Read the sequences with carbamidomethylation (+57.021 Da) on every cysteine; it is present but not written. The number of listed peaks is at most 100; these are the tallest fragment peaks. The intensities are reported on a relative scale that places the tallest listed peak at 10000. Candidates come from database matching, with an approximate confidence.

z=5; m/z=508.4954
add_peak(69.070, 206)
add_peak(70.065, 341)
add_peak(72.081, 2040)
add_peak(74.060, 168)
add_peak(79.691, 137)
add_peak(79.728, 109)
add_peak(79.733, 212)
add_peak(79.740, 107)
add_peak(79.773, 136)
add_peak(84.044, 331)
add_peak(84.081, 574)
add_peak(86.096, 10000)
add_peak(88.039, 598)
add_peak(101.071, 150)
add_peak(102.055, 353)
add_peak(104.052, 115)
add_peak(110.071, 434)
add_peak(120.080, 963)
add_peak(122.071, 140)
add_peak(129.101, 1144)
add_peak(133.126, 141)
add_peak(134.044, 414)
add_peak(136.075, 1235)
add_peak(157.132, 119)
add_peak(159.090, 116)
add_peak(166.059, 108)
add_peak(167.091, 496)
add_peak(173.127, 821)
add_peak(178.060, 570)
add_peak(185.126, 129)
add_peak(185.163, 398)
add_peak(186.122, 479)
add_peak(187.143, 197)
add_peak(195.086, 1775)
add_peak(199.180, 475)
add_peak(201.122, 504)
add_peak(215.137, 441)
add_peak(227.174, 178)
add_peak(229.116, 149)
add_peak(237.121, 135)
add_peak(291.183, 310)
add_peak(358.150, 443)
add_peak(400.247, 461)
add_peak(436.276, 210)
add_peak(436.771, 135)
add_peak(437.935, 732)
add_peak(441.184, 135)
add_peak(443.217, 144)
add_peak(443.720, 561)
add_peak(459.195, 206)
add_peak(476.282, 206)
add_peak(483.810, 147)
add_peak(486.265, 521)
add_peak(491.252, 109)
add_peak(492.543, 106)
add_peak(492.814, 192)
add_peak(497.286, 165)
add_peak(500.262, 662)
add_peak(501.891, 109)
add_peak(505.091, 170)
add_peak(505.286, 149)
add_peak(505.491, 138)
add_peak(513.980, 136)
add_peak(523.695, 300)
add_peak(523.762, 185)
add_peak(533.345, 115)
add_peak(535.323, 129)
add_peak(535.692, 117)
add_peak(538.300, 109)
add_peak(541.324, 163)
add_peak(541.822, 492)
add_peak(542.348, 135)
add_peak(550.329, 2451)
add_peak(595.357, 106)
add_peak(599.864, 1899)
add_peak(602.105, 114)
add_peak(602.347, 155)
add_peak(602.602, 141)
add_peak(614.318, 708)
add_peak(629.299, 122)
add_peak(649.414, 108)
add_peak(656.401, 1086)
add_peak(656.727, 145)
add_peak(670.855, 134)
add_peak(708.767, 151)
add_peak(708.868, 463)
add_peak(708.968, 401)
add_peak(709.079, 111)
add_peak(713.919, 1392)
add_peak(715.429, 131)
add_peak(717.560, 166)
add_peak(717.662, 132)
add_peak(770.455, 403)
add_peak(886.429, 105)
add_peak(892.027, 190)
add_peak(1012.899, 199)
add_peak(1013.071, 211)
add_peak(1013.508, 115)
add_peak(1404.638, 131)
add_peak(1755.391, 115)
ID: GHYTIGKEIIDLVLDRIRKLAD
Conf.: 0.99
Runners-up: none close
PTMs: none
Formula: C114H192N32O33
Backbone bonds with an ion: 14 of 21
Fragment annotation: y1+ 134.044; y5+ 602.347; y6+ 715.429; y7++ 436.276; y7+++ 291.183; y9++ 550.329; y10++ 599.864; y10+++ 400.247; y11++ 656.401; y11+++ 437.935; y12++ 713.919; y12+++ 476.282; y13++ 770.455; y13+++ 513.980; b2+ 195.086; b3+ 358.150; b4+ 459.195; b6+ 629.299; b8+ 886.429; b8++ 443.720; b9++ 500.262; b11++ 614.318; b12++ 670.855; y9-H2O++ 541.324; y9-NH3++ 541.822; b4-H2O+ 441.184; b9-H2O++ 491.252; a2+ 167.091; precursor-NH3^5 505.091; int LA-CO 157.132; int LA 185.126; int GK 186.122; int TI-CO 187.143; int II-CO 199.180; int ID-CO 201.122; int TI 215.137; int II 227.174; int ID 229.116; immonium V 72.081; immonium T 74.060; immonium E-H2O 84.044; immonium K-NH3 84.081; immonium L/I 86.096; immonium D 88.039; immonium E 102.055; immonium H 110.071; immonium Y 136.075

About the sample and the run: The sample was sourced from Homo sapiens. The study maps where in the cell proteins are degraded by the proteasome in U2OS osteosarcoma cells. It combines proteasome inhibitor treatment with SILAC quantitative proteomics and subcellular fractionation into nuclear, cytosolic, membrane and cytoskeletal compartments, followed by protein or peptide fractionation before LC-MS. Experimental condition: strain: U2OS; material: cells; method: SILAC labelling, Q Exactive. The peptide ions were fragmented by HCD.